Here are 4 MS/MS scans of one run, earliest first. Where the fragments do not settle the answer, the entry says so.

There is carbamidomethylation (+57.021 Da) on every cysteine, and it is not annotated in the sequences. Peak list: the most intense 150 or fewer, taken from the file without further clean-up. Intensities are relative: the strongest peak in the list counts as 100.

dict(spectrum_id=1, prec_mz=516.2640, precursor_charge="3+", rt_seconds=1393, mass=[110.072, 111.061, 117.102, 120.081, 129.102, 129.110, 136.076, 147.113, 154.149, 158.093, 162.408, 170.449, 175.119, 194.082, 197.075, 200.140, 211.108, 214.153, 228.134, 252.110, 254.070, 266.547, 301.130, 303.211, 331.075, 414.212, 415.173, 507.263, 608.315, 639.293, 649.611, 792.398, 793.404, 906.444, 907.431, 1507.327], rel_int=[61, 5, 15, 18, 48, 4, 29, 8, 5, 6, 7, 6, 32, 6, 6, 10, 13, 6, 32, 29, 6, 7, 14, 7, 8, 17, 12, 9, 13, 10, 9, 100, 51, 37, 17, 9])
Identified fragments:
  175.119 y1
  507.263 y4
  608.315 y5
  792.398 y7
  906.444 y8
  228.134 b2
  158.093 y1-NH3
  211.108 b2-NH3
  200.140 a2
  252.110 internal-HN
  301.130 internal-YH
  414.212 internal-IYH
  415.173 internal-YHN
  110.072 Imm-H
  120.081 Imm-F
  136.076 Imm-Y
  793.404 y7 isotope
Candidate: VQIYHNPSTNAFR
P(correct): 0.95
PTMs: none; Matched intensity: 72%; Taxon: Salmo salar

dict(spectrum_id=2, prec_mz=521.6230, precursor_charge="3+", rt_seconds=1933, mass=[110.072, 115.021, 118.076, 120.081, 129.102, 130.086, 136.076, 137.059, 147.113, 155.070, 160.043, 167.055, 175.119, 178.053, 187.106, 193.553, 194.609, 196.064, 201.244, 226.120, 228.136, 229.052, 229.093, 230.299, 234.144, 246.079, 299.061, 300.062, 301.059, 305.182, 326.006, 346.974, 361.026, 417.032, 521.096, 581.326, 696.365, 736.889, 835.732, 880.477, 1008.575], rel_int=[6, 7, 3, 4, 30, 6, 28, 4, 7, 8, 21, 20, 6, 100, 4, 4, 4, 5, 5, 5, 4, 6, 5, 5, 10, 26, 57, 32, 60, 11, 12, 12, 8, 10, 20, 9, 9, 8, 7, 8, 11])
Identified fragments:
  147.113 y1
  234.144 y2
  305.182 y3
  581.326 y5
  696.365 y6
  880.477 y8
  1008.575 y9
  228.136 b2
  129.102 y1-H2O
  130.086 y1-NH3
  136.076 Imm-Y
Candidate: INNVNKALDYIASK
P(correct): 0.99
PTMs: none; Matched intensity: 22%

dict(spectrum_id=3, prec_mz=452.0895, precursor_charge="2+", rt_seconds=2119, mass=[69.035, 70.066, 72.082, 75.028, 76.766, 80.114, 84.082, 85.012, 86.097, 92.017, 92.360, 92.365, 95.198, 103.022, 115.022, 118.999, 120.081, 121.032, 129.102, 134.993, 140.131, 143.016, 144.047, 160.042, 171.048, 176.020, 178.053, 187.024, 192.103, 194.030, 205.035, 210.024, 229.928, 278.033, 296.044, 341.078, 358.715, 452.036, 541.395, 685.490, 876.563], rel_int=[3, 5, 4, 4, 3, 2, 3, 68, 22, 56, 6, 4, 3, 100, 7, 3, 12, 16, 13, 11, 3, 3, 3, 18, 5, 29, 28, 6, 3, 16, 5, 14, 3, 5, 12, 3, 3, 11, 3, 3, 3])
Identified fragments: -
Candidate: not identified

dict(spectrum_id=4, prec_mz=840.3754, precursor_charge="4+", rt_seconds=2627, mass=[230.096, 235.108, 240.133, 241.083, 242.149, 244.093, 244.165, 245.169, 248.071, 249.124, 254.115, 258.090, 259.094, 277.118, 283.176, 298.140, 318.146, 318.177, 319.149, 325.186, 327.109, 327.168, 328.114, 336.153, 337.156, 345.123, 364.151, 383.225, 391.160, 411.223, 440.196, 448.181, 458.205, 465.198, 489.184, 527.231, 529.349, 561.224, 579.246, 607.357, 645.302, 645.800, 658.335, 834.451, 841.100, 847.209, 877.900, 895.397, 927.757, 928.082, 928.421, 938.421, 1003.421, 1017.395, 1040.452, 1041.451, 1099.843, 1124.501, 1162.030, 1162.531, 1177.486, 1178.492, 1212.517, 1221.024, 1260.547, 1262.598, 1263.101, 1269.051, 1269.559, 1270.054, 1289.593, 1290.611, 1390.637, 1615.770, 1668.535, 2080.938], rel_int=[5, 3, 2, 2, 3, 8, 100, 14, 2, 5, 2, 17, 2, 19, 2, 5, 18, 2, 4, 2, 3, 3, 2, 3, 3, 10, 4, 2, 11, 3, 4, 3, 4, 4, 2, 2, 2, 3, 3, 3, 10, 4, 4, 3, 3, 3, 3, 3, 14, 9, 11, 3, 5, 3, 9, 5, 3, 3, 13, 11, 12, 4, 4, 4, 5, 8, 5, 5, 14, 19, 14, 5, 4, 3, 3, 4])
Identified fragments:
  244.165 y2
  1260.547 y10
  1162.030 y19++
  1390.637 y23++
  336.153 b3
  465.198 b4
  579.246 b5
  318.146 b3-H2O
  561.224 b5-H2O
  2080.938 b18-H2O
  327.109 internal-PCS-H2O
  345.123 internal-PCS
  364.151 internal-SFE
  391.160 internal-FEN
  458.205 internal-PCSL
  245.169 y2 isotope
  319.149 b3-H2O isotope
  1162.531 y19++ isotope
Candidate: TSFENPCSLSIENEKYAQHWCSMLSDPK
P(correct): 0.60

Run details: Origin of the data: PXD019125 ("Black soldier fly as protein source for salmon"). Source organism: Salmo salar. The sample: material: skin mucus; time: 7 weeks of feeding. Digested with trypsin. Spectra were acquired by HCD fragmentation; the instrument was Q Exactive.